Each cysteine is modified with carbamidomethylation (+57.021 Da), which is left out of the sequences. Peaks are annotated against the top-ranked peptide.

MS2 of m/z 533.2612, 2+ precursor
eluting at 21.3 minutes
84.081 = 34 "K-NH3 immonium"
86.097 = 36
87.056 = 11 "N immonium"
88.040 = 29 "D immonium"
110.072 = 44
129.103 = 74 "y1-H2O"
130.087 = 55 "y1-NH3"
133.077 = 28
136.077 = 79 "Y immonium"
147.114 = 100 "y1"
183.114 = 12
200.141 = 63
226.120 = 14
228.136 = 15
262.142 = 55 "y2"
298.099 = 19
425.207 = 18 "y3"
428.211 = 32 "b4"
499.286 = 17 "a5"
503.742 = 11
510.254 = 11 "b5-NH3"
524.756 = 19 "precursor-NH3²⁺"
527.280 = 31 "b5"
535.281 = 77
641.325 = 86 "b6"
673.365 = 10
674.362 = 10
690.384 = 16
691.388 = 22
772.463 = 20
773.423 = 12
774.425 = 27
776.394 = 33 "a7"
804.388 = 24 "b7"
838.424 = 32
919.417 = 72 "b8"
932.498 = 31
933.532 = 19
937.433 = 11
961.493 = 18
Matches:
  [+26.0157]-RGGMVNYDK [medium]
Observed mass: 1064.508 Da

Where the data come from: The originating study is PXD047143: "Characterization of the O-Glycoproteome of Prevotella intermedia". The sample material stems from Prevotella intermedia ATCC 25611 = DSM 20706. Proteins were subjected to digestion with trypsin. The mass spectrometer was Orbitrap Fusion Lumos.